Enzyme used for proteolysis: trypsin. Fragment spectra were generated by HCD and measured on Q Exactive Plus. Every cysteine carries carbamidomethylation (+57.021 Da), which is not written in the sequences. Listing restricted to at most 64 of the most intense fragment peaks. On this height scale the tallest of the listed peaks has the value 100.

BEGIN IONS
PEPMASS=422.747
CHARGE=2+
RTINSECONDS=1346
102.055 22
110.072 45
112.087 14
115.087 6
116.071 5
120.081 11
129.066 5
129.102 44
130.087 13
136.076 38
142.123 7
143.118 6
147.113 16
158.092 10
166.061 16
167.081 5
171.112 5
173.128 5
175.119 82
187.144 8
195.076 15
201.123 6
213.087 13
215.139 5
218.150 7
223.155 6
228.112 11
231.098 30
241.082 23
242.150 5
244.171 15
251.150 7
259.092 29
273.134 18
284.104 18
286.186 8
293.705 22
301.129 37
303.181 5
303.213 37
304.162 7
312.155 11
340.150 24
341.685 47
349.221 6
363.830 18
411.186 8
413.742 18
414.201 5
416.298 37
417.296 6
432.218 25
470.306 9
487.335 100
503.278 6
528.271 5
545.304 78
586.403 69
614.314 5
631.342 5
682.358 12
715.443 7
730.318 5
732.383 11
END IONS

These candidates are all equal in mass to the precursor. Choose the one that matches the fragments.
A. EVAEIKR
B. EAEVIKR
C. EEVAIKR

Result: C, EEVAIKR.

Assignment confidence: confident
Matched peaks: {"102.055": "a1", "112.087": "imm(R-NH3)", "143.118": "internal-VA-CO", "158.092": "y1-NH3", "171.112": "internal-VA", "175.119": "y1", "231.098": "a2", "241.082": "b2-H2O", "244.171": "y4++", "259.092": "b2", "286.186": "y2-NH3", "293.705": "y5++", "303.213": "y2", "340.150": "b3-H2O", "349.221": "y6-H2O++", "411.186": "b4-H2O", "413.742": "precursor-H2O++", "416.298": "y3", "470.306": "y4-NH3", "487.335": "y4", "586.403": "y5", "715.443": "y6"}